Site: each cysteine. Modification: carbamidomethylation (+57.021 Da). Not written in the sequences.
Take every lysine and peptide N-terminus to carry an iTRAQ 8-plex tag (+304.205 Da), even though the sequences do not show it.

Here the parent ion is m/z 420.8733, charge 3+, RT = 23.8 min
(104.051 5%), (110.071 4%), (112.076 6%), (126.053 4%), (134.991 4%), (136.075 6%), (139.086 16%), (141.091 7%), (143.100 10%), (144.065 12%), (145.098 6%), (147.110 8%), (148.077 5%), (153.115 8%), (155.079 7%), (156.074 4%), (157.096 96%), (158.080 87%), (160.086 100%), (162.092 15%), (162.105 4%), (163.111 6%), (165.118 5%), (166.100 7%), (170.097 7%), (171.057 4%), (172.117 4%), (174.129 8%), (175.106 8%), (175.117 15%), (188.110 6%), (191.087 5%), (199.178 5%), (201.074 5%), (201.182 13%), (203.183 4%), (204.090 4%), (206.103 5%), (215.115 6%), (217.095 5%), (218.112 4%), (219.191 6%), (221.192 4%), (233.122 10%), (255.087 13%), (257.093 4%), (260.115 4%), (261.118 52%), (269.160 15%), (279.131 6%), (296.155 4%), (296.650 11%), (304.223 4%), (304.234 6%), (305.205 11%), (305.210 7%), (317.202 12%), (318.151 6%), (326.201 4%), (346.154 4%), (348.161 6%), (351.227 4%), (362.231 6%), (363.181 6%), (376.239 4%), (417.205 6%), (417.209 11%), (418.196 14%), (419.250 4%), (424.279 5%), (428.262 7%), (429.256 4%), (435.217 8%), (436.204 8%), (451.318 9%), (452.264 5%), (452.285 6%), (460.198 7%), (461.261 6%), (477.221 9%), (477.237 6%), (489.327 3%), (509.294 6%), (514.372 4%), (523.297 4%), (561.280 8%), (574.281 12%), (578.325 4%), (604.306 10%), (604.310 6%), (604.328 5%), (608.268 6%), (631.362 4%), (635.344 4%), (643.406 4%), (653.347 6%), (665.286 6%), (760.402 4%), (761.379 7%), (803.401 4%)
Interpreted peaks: y1 = 175.117 | y3 = 363.181 | y4 = 477.221 | y5 = 608.268 | y6 = 665.286 | b1 = 452.285 | b2 = 509.294 | b4 = 653.347 | y2-17 = 215.115 | y3-17 = 346.154 | y4-17 = 460.198 | b3-18 = 578.325 | b4-18 = 635.344 | a1 = 424.279 | immonium M = 104.051 | intact tag = 305.210
Assignment: FGSGMNMGR (90%)
Modifications: only the fixed ones
Molecular formula: C45[13C]7H85N16[15N]O15S2
Monoisotopic mass: 1259.6058 Da
Precursor error: -6.1 ppm
Cleavages seen: 7 of 8
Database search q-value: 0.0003
From protein: Heterogeneous nuclear ribonucleoprotein M (Hnrnpm, Q9D0E1)
Protein's organism: Mus musculus
Measured neutral mass: 1259.598 Da
Order not fixed by the main ion series: M7-G8

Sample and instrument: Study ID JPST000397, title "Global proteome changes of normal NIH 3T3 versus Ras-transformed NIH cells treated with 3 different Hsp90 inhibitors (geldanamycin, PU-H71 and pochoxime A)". The sample under study is from Mus musculus. The proteins underwent trypsin digestion. The instrument was TripleTOF 5600.